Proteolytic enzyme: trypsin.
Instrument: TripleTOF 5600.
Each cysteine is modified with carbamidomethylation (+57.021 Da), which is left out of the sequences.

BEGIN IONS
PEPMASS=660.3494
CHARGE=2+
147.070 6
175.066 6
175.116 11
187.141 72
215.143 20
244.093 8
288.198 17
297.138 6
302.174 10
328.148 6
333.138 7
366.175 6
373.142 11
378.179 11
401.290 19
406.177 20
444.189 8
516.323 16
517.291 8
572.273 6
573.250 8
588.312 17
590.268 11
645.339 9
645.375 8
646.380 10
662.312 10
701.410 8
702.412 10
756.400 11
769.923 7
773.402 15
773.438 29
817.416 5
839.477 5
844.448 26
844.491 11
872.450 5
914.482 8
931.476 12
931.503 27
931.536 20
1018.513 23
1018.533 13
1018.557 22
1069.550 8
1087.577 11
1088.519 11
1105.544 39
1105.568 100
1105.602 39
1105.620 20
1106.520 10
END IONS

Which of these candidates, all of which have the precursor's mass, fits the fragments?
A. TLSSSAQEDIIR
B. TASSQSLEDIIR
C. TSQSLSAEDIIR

Which one? A, TLSSSAQEDIIR.

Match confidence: high
Assigned peaks: 187.141 a2, 1105.544 y10, 844.448 y7, 1018.513 y9, 215.143 b2, 401.290 y3, 288.198 y2, 516.323 y4, 773.402 y6, 931.476 y8, 175.116 y1, 756.400 y6-NH3, 1088.519 y10-NH3, 302.174 b3, 333.138 internal SSSA